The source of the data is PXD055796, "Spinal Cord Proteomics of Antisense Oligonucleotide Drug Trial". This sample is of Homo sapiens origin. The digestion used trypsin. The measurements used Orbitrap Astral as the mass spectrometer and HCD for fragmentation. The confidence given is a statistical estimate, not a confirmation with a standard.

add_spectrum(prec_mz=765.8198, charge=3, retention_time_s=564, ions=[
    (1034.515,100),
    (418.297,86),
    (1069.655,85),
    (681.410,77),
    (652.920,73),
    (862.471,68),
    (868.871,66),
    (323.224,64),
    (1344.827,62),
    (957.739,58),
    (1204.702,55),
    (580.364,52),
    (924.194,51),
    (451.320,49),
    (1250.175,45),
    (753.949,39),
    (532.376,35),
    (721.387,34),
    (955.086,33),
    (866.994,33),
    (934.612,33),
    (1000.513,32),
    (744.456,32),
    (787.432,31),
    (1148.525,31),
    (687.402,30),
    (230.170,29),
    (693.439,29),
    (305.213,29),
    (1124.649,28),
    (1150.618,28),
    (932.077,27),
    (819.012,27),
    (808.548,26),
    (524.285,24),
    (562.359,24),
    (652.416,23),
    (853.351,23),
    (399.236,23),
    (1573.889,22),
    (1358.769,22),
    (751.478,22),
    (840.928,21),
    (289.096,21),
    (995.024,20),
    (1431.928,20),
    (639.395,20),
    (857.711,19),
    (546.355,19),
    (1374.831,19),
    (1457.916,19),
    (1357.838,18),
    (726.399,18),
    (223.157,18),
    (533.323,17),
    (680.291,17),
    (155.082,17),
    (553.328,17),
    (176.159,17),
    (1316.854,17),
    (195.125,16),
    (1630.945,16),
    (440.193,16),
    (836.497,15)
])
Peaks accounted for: whole tag (305.21), b1 (418.30), y1 (451.32), b2 (546.36), y2-H2O (562.36), y2 (580.36), b6 2+ (652.42), y3 (681.41), b7-NH3 2+ (693.44), internal K[+304.2071]PDV (744.46), b8 2+ (751.48), y9 2+ (819.01), y8 (1204.70)
First choice: [+304.2071]-IQLK[+304.2071]PDVVITEK[+304.2071]
P(correct): 0.99
Runners-up: none
Monoisotopic mass: 2294.4395 Da; Explained intensity: 24%; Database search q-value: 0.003; Protein: T-complex protein 1 subunit gamma (CCT3, P49368); Protein positions: 283-294; Taxon: Homo sapiens; Precursor neutral mass: 2294.438 Da; Stretches of unproven order: P5-D6